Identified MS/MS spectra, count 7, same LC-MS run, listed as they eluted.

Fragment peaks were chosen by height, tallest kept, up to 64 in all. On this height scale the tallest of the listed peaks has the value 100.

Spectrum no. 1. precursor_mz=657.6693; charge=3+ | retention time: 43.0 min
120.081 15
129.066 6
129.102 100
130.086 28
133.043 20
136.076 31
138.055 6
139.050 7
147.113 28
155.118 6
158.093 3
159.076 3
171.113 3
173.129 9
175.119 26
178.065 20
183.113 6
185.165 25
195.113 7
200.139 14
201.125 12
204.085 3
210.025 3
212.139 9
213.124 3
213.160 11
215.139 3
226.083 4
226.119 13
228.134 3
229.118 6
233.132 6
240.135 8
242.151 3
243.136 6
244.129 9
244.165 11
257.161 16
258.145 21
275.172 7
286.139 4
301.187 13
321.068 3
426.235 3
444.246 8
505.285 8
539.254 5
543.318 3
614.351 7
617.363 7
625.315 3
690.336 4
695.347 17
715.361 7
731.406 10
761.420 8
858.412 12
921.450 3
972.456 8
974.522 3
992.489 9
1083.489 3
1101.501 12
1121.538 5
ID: KM[+15.9949]LSYDELDKNAASIQK picked at isotope +1, 90%
What each peak is: 147.113 (y1), 275.172 (y2), 617.363 (y6), 731.406 (y7), 974.522 (y9), 921.450 (y16²⁺), 195.113 (b3²⁺), 129.102 (y1-H2O), 130.086 (y1-NH3), 257.161 (y2-H2O), 258.145 (y2-NH3), 212.139 (b2-CH4SO), 136.076 (Imm-Y)

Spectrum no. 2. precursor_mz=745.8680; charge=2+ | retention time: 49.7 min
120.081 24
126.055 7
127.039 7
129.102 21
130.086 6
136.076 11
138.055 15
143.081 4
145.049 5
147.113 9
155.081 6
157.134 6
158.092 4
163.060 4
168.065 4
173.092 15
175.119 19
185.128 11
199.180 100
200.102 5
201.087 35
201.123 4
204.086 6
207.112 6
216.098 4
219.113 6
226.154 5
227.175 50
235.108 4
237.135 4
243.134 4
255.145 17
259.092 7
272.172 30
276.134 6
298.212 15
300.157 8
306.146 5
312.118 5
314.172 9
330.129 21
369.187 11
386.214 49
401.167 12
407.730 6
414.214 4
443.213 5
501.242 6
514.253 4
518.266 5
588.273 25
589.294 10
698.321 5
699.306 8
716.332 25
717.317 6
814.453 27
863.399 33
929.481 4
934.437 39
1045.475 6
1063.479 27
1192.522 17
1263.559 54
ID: IIAEEAFQSDNPR picked at isotope +1, 99%
What each peak is: 175.119 (y1), 272.172 (y2), 386.214 (y3), 501.242 (y4), 588.273 (y5), 716.332 (y6), 863.399 (y7), 934.437 (y8), 1063.479 (y9), 1192.522 (y10), 1263.559 (y11), 227.175 (b2), 298.212 (b3), 158.092 (y1-NH3), 255.145 (y2-NH3), 369.187 (y3-NH3), 698.321 (y6-H2O), 699.306 (y6-NH3), 1045.475 (y9-H2O), 199.180 (a2), 157.134 (internal IA-CO), 173.092 (internal AE-CO), 185.128 (internal IA), 201.087 (internal AE), 216.098 (internal QS), 219.113 (internal AF), 259.092 (internal EE), 276.134 (internal FQ), 312.118 (internal AEE-H2O), 314.172 (internal IAE), 330.129 (internal AEE), 401.167 (internal AEEA), 443.213 (internal IAEE), 120.081 (Imm-F)

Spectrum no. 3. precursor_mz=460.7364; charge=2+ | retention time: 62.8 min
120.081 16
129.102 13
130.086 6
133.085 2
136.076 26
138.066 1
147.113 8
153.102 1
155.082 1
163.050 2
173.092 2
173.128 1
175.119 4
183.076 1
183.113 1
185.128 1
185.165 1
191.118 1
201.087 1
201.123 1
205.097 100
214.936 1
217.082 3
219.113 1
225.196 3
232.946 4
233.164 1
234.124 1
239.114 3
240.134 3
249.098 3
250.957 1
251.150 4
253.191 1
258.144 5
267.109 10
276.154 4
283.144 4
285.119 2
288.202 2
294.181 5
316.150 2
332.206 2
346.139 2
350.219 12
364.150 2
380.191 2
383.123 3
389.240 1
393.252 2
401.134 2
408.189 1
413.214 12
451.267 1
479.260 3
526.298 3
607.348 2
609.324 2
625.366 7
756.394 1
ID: YFTDVFK picked at isotope +1, 85%
What each peak is: 147.113 (y1), 294.181 (y2), 393.252 (y3), 609.324 (y5), 756.394 (y6), 129.102 (y1-H2O), 130.086 (y1-NH3), 283.144 (a2), 316.150 (internal TDV), 346.139 (internal FTD-H2O), 364.150 (internal FTD), 120.081 (Imm-F), 136.076 (Imm-Y)

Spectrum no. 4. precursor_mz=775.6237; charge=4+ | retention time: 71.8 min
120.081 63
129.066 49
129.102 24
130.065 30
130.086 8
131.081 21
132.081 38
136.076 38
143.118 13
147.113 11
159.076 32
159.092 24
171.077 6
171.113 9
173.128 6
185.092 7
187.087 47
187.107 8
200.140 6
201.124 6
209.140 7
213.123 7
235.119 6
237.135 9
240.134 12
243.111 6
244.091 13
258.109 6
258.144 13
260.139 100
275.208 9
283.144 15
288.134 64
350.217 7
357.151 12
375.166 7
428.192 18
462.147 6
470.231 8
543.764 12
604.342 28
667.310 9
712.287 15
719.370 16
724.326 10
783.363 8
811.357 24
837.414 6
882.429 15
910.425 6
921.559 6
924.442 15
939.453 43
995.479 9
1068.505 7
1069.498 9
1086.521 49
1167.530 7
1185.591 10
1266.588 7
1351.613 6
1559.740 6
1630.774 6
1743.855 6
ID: TWSAVSGSDDIHVIAGDTTVFGYDSNQKK picked at isotope +1, 90%
What each peak is: 147.113 (y1), 275.208 (y2), 604.342 (y5), 719.370 (y6), 882.429 (y7), 939.453 (y8), 470.231 (y8²⁺), 1086.521 (y9), 543.764 (y9²⁺), 1185.591 (y10), 1559.740 (y14), 1630.774 (y15), 1743.855 (y16), 288.134 (b2), 375.166 (b3), 129.102 (y1-H2O), 130.086 (y1-NH3), 1068.505 (y9-H2O), 1069.498 (y9-NH3), 428.192 (b4-H2O), 260.139 (a2), 129.066 (internal AG), 131.081 (internal SA-CO), 143.118 (internal AV-CO), 159.076 (internal SA), 171.113 (internal AV), 173.128 (internal TV-CO), 187.107 (internal VS), 201.124 (internal TV), 209.140 (internal HV-CO), 237.135 (internal HV), 240.134 (internal SAV-H2O), 243.111 (internal NQ), 244.091 (internal AGD), 258.144 (internal SAV), 350.217 (internal IHV), 120.081 (Imm-F), 136.076 (Imm-Y), 159.092 (Imm-W)

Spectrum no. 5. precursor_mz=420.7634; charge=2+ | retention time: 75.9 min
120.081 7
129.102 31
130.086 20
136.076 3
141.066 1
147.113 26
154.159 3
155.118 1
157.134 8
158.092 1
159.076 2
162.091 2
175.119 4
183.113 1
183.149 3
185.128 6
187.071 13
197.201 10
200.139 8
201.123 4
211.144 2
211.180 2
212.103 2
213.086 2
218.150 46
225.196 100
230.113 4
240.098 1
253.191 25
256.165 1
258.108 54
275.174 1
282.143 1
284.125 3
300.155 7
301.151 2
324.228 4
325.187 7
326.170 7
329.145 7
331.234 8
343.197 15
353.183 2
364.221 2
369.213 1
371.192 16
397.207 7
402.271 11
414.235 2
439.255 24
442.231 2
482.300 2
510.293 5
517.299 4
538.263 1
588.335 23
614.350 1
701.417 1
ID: [+26.0157]-IIADAIAK, 90%
What each peak is: 147.113 (y1), 218.150 (y2), 331.234 (y3), 402.271 (y4), 517.299 (y5), 588.335 (y6), 701.417 (y7), 253.191 (b2), 324.228 (b3), 439.255 (b4), 510.293 (b5), 129.102 (y1-H2O), 130.086 (y1-NH3), 200.139 (y2-H2O), 201.123 (y2-NH3), 225.196 (a2), 482.300 (a5), 157.134 (internal IA-CO), 159.076 (internal AD-CO), 185.128 (internal IA), 187.071 (internal AD), 256.165 (internal AIA), 258.108 (internal ADA), 300.155 (internal IAD), 371.192 (internal IADA)

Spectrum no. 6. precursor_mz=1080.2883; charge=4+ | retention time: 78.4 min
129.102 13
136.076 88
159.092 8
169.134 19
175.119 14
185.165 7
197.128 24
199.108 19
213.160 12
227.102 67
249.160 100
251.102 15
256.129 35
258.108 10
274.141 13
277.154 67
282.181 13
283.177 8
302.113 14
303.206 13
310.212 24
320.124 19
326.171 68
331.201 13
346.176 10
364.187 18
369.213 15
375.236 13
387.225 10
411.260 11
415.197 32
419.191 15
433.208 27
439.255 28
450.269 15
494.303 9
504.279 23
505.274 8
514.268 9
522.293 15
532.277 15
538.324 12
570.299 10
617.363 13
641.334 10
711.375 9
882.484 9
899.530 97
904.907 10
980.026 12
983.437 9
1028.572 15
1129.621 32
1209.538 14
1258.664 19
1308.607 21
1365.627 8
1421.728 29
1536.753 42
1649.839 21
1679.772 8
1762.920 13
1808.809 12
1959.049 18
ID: LYSSVPEVLMAAEC[+57.0215]HAVGWQEPVLIDYETEPGKIETVR picked at isotope +2, 90%
What each peak is: 175.119 (y1), 375.236 (y3), 504.279 (y4), 617.363 (y5), 249.160 (y6³⁺), 899.530 (y8), 450.269 (y8²⁺), 1028.572 (y9), 1129.621 (y10), 1258.664 (y11), 1421.728 (y12), 1536.753 (y13), 1649.839 (y14), 1762.920 (y15), 1959.049 (y17), 980.026 (y17²⁺), 277.154 (b2), 364.187 (b3), 346.176 (b3-H2O), 433.208 (b4-H2O), 532.277 (b5-H2O), 169.134 (internal VP-CO), 185.165 (internal VL-CO), 197.128 (internal VP), 199.108 (internal PE-CO), 213.160 (internal VL), 227.102 (internal PE), 251.102 (internal YS), 256.129 (internal SSV-H2O), 258.108 (internal QE), 274.141 (internal SSV), 283.177 (internal PGK), 310.212 (internal PVL), 326.171 (internal VPE), 439.255 (internal PEVL), 538.324 (internal PVLID), 570.299 (internal PEVLM), 641.334 (internal PEVLMA), 136.076 (Imm-Y), 159.092 (Imm-W)

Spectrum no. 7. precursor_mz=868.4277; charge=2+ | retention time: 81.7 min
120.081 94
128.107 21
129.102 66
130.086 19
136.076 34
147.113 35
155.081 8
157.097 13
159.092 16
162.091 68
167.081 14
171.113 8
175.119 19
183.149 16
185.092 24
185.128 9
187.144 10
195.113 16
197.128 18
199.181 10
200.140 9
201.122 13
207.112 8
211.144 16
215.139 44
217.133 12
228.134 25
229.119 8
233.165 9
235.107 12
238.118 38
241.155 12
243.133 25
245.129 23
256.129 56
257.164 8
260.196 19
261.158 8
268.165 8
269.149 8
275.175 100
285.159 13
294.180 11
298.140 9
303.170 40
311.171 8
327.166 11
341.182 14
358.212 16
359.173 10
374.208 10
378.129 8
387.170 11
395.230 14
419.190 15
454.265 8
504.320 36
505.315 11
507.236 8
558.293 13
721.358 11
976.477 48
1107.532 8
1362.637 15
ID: [+42.0106]-FIAPSAMPSAYYTFK, 85%
What each peak is: 147.113 (y1), 294.180 (y2), 395.230 (y3), 721.358 (y5), 976.477 (y8), 1362.637 (y12), 303.170 (b2), 374.208 (b3), 558.293 (b5), 129.102 (y1-H2O), 130.086 (y1-NH3), 285.159 (b2-H2O), 162.091 (a1), 275.175 (a2), 157.097 (internal PS-CO), 167.081 (internal PS-H2O), 185.092 (internal PS), 185.128 (internal IA), 207.112 (internal AY-CO), 235.107 (internal AY), 238.118 (internal APS-H2O), 256.129 (internal APS), 327.166 (internal APSA), 387.170 (internal PSAM), 419.190 (internal PSAY), 120.081 (Imm-F), 136.076 (Imm-Y)

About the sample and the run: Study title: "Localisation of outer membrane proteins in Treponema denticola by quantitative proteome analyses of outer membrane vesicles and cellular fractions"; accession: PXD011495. The material is from Treponema denticola ATCC 35405. The sample: strain: ATCC 35405. The peptides result from digestion with trypsin. Data were collected on Q Exactive.